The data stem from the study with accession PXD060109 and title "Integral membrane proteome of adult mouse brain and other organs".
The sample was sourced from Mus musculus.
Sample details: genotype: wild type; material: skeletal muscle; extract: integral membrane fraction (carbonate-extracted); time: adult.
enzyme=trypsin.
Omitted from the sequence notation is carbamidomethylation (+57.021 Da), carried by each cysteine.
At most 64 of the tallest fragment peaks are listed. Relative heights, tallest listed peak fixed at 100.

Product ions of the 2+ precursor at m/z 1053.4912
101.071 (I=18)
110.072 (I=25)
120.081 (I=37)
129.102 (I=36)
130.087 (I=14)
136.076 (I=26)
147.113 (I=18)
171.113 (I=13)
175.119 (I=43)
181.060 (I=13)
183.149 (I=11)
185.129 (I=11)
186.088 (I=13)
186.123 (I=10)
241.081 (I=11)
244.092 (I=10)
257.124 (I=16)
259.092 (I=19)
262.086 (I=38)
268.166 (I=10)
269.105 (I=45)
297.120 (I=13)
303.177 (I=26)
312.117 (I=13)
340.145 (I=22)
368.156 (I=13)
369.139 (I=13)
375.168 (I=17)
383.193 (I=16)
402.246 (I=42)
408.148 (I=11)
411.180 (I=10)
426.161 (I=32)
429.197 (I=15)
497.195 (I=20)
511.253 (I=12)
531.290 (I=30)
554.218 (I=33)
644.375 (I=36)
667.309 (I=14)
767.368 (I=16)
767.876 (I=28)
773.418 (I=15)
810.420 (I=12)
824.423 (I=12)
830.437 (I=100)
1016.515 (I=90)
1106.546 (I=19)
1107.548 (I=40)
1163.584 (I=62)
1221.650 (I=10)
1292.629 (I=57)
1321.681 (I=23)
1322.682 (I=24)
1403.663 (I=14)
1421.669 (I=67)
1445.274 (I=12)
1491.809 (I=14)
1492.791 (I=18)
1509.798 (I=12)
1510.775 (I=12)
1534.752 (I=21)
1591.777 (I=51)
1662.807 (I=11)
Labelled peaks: 175.119 [y1] | 303.177 [y2] | 402.246 [y3] | 531.290 [y4] | 644.375 [y5] | 773.418 [y6] | 830.437 [y7] | 1016.515 [y8] | 1163.584 [y9] | 1292.629 [y10] | 1421.669 [y11] | 1534.752 [y12] | 767.876 [y12^2] | 1591.777 [y13] | 1662.807 [y14] | 259.092 [b2] | 1403.663 [y11-H2O] | 241.081 [b2-H2O] | 312.117 [b3-H2O] | 369.139 [b4-H2O] | 426.161 [b5-H2O] | 497.195 [b6-H2O] | 554.218 [b7-H2O] | 667.309 [b8-H2O] | 171.113 [GL internal] | 186.088 [AGG internal] | 257.124 [AGGA internal] | 429.197 [GLEE internal] | 101.071 [Imm-Q] | 120.081 [Imm-F]
Top hit: EEAGGAGLEEFWGELEVQR
Confidence in the match: almost certain, 99%
PTMs: none | Molecular formula: C92H136N24O33 | Matched intensity: 61% | Cleavages seen: 15 of 18 | From protein: Ryanodine receptor 1 (Ryr1, E9PZQ0) | Position in protein: 4528-4546 | Neutral mass: 2104.968 Da